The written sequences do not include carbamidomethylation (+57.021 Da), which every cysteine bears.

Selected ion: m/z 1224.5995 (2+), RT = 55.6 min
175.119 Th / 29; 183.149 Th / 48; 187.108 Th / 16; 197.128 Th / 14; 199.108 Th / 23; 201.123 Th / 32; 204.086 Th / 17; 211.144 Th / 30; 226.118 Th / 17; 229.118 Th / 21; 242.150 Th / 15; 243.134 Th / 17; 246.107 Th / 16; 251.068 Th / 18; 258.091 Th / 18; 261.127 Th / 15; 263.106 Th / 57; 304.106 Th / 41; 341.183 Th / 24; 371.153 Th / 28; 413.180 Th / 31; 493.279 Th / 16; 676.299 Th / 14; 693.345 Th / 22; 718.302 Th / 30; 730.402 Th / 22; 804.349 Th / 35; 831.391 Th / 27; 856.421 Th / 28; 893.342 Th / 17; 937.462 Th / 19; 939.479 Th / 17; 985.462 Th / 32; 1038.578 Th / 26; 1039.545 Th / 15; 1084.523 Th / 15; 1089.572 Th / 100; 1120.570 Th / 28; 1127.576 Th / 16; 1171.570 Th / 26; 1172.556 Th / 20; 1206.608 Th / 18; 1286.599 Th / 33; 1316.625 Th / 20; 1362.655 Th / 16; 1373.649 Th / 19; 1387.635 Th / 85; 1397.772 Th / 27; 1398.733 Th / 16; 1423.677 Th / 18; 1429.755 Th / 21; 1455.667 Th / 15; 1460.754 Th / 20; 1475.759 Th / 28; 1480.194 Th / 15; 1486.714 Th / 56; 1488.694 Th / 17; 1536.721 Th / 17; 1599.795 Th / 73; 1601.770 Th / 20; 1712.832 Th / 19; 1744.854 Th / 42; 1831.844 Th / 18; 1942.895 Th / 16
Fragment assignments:
y2-NH3 201.12
b3 246.11
b4-H2O 341.18
y4 493.28
y6 693.35
b7-NH3 718.30
b8-NH3 831.39
y7 856.42
y8 985.46
y9 1084.52
y10 1171.57
y11 1286.60
y12 1387.64
y13 1486.71
y14 1599.80
Call: SGTIFDNILVTDSVEYAEQFAK via the M+1 peak
Est. probability: 65%
Close rivals: SGTIFDN(+0.98)ILVTDSVEYAEQFAK (25%)
The 1 Da shift has two readings: isotope or deamidation.
Measured neutral mass: 2447.184 Da (M+1 peak)

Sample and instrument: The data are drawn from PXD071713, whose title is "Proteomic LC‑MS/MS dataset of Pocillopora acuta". The sample is from Pocillopora acuta. Recorded for this sample: material: whole larvae (pool of 10); time: stage 4 settler. Protein digestion was performed with trypsin. The peptide ions were fragmented by HCD; the mass spectrometer was Q Exactive HF.